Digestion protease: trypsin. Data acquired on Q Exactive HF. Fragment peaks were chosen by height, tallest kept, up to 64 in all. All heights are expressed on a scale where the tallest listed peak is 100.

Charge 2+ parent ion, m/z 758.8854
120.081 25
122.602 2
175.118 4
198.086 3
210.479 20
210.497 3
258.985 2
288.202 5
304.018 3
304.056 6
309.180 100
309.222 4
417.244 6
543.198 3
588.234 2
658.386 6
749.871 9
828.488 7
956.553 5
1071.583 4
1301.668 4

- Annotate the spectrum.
  175.118 = y1+; 198.086 = b2-H2O+; 288.202 = y2+; 417.244 = y3+; 543.198 = b5-H2O+; 658.386 = y5+; 749.871 = p-H2O++; 828.488 = y7+; 956.553 = y8+; 1071.583 = y9+; 1301.668 = y11+

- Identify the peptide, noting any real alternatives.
  QSTEDQGIQIELR [99%]

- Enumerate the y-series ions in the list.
  y1, y2, y3, y5, y7, y8, y9 and y11.